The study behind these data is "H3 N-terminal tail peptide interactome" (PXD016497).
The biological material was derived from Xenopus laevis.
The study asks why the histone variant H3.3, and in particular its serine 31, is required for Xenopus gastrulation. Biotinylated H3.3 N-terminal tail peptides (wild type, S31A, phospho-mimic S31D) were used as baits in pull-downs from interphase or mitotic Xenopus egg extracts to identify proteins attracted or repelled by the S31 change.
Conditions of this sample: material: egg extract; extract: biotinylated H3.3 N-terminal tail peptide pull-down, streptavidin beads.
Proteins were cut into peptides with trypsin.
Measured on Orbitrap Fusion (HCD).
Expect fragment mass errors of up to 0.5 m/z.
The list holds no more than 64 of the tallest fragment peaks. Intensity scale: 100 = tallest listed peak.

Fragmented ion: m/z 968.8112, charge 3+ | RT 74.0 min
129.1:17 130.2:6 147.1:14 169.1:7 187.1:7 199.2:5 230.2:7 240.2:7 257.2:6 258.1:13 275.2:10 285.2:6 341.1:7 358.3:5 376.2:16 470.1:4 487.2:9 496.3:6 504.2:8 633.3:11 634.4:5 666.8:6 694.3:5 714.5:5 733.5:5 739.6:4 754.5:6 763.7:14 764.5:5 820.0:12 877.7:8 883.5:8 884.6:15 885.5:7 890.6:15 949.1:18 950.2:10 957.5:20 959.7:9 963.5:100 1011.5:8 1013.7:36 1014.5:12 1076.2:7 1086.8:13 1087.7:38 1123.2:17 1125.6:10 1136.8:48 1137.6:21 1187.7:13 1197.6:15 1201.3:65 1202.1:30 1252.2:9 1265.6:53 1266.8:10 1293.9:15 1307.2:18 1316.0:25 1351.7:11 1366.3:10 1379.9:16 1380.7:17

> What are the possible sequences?
NLQRLEELEERDLEEEFVEQTQK, near certain

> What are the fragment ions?
1201.3 [b19++] | 1265.6 [b20++] | 1136.8 [b18++] | 1013.7 [b16++] | 1316.0 [b21++] | 1137.6 [y9] | 949.1 [b15++] | 129.1 [y1-H2O] | 376.2 [y3] | 1379.9 [b22++] | 890.6 [y14++] | 884.6 [b14++] | 147.1 [y1] | 763.7 [b12++] | 258.1 [y2-NH3] | 820.0 [b13++] | 633.3 [y5] | 1125.6 [b9] | 275.2 [y2] | 487.2 [y4-NH3] | 883.5 [b7] | 1011.5 [y16++] | 504.2 [y4] | 877.7 [b21+++] | 1076.2 [y17++] | 754.5 [b6] | 634.4 [y5 iso1] | 714.5 [y6-H2O] | 358.3 [y3-H2O]

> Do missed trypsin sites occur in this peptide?
2 (after R4 and R11).